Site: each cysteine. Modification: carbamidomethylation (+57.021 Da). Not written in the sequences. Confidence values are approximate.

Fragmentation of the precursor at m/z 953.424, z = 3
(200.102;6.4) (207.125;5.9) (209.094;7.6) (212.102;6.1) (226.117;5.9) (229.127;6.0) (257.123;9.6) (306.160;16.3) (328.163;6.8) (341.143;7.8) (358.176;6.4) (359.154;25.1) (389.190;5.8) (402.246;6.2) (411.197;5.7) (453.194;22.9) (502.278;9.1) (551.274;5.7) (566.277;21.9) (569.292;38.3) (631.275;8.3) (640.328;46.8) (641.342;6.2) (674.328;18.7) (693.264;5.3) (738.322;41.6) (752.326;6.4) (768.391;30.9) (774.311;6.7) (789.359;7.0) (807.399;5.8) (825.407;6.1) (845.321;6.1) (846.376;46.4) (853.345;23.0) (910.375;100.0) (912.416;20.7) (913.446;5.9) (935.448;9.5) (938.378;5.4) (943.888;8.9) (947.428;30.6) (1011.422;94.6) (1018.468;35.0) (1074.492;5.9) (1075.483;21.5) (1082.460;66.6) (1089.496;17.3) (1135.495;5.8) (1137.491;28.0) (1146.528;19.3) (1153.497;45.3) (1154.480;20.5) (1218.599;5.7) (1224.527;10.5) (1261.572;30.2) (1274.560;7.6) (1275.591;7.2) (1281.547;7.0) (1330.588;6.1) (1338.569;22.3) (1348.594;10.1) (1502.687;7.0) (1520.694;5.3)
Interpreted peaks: 306.160 y2+ +MR | 453.194 y3+ +M[+15.9949] | 566.277 y4+ +I | 738.322 y6+ +GD | 853.345 y7+ +D | 910.375 y8+ +G | 1011.422 y9+ +T | 1082.460 y10+ +A | 1153.497 y11+ +A | 1224.527 y12+ +A | 1281.547 y13+ +G | 1338.569 y14+ +G | 359.154 b4+ | 569.292 b6+ +PI | 640.328 b7+ +A | 768.391 b9+ +GA | 825.407 b10+ +G | 1146.528 b13+ +SYA | 1261.572 b14+ +D | 1348.594 b15+ +S | 1520.694 b17+ +TA | 502.278 y4-CH4SO+ | 674.328 y6-CH4SO+ | 789.359 y7-CH4SO+ | 846.376 y8-CH4SO+ | 1089.496 y11-CH4SO+ | 1135.495 y11-H2O+ | 341.143 b4-H2O+ | 551.274 b6-H2O+ | 807.399 b10-H2O+ | 1330.588 b15-H2O+ | 1502.687 b17-H2O+ | 947.428 precursor-H2O+++ | 200.102 int(AGA) | 257.123 int(AGAG)
Interpretation: VGDSPIAGAGSYADSTAGGAAATGDGDIM[+15.9949]MR (highly likely) or VGDSPIAGAGSYADSTAGGAAATGDGDIMM[+15.9949]R (less likely)
Modifications: oxidation on M29
Explained intensity: 75%
Bond coverage: 20 of 30
Species: Taeniopygia guttata
Observed mass: 2857.250 Da
Order not shown by the fragments: V1-S4, P5-I6, G8-A9, S11-A13, T16-A17, G26-D27, M30-R31

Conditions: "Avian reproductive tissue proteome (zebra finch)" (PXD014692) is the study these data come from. The sample was prepared from Taeniopygia guttata. Proteins were cut into peptides with trypsin. Recorded with HCD fragmentation (instrument: Q Exactive).